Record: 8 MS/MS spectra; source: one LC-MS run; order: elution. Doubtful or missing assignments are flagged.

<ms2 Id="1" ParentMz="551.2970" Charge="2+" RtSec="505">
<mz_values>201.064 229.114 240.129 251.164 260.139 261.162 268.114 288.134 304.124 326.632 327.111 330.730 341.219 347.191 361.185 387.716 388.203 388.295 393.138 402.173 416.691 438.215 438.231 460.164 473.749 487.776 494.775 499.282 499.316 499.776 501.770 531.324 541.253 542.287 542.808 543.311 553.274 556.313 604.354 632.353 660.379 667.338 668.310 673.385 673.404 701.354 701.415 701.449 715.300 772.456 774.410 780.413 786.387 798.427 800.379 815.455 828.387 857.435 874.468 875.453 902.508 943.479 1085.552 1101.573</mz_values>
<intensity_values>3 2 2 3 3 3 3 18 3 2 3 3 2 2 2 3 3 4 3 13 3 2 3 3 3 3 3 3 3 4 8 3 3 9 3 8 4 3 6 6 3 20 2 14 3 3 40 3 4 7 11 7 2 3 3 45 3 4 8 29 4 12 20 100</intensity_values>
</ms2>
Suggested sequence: unassigned

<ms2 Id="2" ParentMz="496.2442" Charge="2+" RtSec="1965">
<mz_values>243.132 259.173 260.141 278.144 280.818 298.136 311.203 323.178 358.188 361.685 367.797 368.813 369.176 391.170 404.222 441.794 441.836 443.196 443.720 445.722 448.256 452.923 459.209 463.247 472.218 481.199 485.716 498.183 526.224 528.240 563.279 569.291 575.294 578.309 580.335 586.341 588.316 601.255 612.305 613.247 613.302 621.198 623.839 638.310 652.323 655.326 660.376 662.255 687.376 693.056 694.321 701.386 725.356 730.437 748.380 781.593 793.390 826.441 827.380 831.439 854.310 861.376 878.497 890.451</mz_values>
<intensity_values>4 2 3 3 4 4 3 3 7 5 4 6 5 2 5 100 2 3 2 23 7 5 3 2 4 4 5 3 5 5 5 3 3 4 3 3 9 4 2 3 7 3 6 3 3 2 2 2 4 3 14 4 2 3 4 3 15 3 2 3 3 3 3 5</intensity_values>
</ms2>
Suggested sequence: TPVMDGLMK
Confidence: highly likely
Alternatives: none
Monoisotopic mass: 990.4878 Da; Precursor error: -14.1 ppm; Explained intensity: 23%
Fragment ions: 260.141 [y2-H2O], 443.196 [PVMD internal], 445.722 [y8++], 448.256 [y4], 526.224 [b5-H2O], 563.279 [y5], 601.255 [b6], 694.321 [y6], 793.390 [y7], 827.380 [b8-H2O], 890.451 [y8]

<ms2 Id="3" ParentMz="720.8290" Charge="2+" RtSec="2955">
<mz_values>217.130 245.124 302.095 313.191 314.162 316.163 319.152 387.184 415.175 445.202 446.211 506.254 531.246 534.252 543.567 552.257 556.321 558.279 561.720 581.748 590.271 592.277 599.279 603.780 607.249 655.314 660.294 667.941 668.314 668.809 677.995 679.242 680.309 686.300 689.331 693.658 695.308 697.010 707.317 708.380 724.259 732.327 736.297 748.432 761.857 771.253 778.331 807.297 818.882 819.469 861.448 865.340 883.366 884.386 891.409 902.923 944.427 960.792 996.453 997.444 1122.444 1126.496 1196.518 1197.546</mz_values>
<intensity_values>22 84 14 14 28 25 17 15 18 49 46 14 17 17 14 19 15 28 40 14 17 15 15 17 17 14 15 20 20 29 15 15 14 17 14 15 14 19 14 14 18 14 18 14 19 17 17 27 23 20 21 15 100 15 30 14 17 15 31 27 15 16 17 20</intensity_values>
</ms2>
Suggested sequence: MLAEIFEKEDES
Confidence: almost certain
Alternatives: none
Monoisotopic mass: 1439.6490 Da; Precursor error: -3.9 ppm; Explained intensity: 19%
Fragment ions: 316.163 [b3], 603.780 [b10++], 607.249 [y5], 655.314 [y11++], 668.314 [b11++], 736.297 [y6], 883.366 [y7], 996.453 [y8], 1196.518 [y10]

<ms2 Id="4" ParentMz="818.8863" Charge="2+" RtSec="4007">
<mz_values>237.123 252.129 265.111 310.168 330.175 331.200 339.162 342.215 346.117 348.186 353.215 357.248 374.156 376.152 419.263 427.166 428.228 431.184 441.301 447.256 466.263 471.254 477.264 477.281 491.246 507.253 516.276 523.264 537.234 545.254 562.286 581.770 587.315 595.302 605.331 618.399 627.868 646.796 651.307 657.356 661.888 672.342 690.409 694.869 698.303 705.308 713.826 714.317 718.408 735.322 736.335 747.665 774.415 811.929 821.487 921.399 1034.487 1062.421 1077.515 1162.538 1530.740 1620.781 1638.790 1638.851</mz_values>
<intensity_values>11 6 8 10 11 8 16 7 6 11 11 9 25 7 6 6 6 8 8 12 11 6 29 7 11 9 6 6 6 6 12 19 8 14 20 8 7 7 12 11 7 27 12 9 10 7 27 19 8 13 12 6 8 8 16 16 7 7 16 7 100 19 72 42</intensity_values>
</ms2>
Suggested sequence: no peptide assigned

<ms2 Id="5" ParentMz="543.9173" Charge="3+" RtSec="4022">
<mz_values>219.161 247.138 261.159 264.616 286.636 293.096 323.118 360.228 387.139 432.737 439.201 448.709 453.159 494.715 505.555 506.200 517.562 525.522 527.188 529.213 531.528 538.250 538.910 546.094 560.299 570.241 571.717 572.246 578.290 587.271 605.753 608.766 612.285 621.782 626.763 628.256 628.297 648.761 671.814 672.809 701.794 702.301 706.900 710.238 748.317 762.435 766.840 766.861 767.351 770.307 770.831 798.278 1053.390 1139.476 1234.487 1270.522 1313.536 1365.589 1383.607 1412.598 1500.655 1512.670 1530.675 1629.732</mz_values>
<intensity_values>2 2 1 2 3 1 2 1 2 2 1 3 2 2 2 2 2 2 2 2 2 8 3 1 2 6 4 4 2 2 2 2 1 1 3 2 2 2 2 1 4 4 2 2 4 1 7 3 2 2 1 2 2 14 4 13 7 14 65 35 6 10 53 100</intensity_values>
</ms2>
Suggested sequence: no peptide assigned

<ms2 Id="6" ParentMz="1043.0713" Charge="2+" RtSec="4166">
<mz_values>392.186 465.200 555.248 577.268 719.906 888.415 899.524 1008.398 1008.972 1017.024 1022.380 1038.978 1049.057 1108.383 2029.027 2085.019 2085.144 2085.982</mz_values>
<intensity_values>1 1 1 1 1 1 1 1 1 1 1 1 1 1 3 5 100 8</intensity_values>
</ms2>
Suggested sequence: unknown

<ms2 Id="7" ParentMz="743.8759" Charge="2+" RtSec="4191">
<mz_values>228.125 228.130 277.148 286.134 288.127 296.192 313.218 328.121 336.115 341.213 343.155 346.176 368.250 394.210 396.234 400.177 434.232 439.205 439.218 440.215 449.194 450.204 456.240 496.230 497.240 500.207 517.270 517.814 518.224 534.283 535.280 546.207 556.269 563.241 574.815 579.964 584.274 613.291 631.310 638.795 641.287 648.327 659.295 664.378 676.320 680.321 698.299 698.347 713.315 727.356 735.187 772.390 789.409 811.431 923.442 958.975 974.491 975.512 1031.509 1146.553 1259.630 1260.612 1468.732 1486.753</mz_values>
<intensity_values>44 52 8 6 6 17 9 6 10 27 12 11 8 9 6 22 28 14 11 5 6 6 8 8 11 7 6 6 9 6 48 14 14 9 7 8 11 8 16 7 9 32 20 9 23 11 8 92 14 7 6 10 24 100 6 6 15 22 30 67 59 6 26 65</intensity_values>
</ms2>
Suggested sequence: no confident match

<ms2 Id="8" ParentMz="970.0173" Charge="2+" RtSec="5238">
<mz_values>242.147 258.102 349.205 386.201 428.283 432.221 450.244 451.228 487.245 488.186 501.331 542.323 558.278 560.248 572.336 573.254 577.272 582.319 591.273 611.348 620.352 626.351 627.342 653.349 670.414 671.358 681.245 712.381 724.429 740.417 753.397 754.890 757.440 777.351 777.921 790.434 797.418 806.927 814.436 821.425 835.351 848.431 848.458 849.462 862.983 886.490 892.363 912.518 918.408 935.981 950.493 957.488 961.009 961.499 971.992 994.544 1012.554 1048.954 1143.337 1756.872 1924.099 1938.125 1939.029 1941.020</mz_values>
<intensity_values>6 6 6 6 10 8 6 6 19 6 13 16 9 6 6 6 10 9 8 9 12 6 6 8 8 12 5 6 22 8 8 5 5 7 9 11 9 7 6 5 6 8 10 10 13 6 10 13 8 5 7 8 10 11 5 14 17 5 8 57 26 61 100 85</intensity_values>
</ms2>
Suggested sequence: ASGIGTIAGSYILDGIFQR
Confidence: more likely than not
Alternatives: none
Fragment ions: 386.201 [b5], 450.244 [y3], 487.245 [b6], 582.319 [b7-H2O], 620.352 [y5], 797.418 [b10-H2O], 848.458 [y7], 849.462 [y7 iso1], 961.009 [prec-H2O++], 961.499 [prec-NH3++], 1939.029 [prec]

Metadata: Peptides were produced with trypsin as the protease.